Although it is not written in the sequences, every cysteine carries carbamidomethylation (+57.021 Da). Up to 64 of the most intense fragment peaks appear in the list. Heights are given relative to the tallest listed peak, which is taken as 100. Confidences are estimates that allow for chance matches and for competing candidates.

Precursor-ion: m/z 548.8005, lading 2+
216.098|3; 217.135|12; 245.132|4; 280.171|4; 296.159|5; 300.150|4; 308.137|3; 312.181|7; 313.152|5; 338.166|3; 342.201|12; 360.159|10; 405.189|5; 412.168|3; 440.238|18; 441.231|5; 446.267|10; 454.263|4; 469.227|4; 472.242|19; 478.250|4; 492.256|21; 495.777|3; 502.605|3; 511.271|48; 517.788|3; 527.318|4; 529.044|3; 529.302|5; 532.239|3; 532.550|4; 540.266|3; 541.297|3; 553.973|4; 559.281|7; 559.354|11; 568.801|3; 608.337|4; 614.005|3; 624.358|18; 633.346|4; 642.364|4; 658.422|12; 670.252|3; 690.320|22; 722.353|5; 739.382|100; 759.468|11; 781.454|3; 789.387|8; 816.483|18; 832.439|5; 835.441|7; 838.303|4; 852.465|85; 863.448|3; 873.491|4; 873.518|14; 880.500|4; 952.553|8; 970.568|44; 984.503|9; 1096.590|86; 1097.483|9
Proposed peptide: LMIDLAQHR [confident, 99%]
Monoisotopic mass: 1095.5859 Da; Explained intensity: 56%; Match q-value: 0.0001; Measured neutral mass: 1095.586 Da; Order not fixed by the main ion series: H8-R9
Marked peaks:
217.135: a2
245.132: b2
312.181: y2
342.201: internal IDL
360.159: internal MID
440.238: y3
492.256: y8^2
511.271: y4
624.358: y5
722.353: y6-17
739.382: y6
835.441: y7-17
852.465: y7
1096.590: precursor

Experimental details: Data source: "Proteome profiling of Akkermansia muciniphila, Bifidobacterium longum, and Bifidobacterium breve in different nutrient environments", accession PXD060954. The sample under study is from Akkermansia muciniphila ATCC BAA-835. Sample conditions: strain: ATCC BAA-835; treatment: monoculture; medium: BHI base medium; material: cell pellet; time: 24 h. Protease used: trypsin. The mass spectrometer used for acquisition was timsTOF Pro.